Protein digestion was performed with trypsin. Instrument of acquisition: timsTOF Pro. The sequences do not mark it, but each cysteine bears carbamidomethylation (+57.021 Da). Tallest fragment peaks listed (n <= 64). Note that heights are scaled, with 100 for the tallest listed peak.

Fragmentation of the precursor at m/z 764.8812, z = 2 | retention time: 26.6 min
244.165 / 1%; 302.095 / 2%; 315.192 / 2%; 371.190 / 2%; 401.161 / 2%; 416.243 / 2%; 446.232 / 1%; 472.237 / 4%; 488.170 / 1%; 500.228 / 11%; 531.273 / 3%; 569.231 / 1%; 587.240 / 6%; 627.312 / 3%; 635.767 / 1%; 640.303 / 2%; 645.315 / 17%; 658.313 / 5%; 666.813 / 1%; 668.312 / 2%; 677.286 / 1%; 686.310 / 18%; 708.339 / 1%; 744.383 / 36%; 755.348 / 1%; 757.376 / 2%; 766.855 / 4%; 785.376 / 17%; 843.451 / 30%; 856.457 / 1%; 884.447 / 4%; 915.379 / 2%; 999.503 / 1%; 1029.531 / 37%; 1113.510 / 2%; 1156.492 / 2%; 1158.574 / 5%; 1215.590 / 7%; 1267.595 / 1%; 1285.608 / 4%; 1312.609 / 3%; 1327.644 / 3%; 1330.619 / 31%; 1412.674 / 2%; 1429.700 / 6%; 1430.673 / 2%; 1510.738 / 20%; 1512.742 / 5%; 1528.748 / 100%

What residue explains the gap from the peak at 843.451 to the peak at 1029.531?
Delta = 186.080; match: tryptophan (W) (residue mass 186.079).

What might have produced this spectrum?
- VVDGEWVVNDTAPK	99%

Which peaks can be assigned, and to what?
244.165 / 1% [y2]; 302.095 / 2% [internal-DGE]; 315.192 / 2% [none]; 371.190 / 2% [b4]; 401.161 / 2% [internal-VDGE]; 416.243 / 2% [y4]; 446.232 / 1% [none]; 472.237 / 4% [a5]; 488.170 / 1% [none]; 500.228 / 11% [b5]; 531.273 / 3% [y5]; 569.231 / 1% [none]; 587.240 / 6% [none]; 627.312 / 3% [y6-H2O]; 635.767 / 1% [none]; 640.303 / 2% [none]; 645.315 / 17% [y6]; 658.313 / 5% [a6]; 666.813 / 1% [none]; 668.312 / 2% [none]; 677.286 / 1% [none]; 686.310 / 18% [b6]; 708.339 / 1% [none]; 744.383 / 36% [y7]; 755.348 / 1% [none]; 757.376 / 2% [none]; 766.855 / 4% [none]; 785.376 / 17% [b7]; 843.451 / 30% [y8]; 856.457 / 1% [none]; 884.447 / 4% [b8]; 915.379 / 2% [none]; 999.503 / 1% [none]; 1029.531 / 37% [y9]; 1113.510 / 2% [b10]; 1156.492 / 2% [none]; 1158.574 / 5% [y10]; 1215.590 / 7% [y11]; 1267.595 / 1% [b12-H2O]; 1285.608 / 4% [b12]; 1312.609 / 3% [y12-H2O]; 1327.644 / 3% [none]; 1330.619 / 31% [y12]; 1412.674 / 2% [y13-NH3]; 1429.700 / 6% [y13]; 1430.673 / 2% [none]; 1510.738 / 20% [none]; 1512.742 / 5% [none]; 1528.748 / 100% [parent]

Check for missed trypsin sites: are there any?
None present.

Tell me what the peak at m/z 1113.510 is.
The ion b10 accounts for m/z 1113.510: the first 10 residues (VVDGEWVVND), charge 1+.

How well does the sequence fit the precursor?
The deviation from the calculated m/z of 764.8857 is -5.9 ppm.

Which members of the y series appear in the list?
y2, y4, y5, y6, y7, y8, y9, y10, y11, y12 and y13.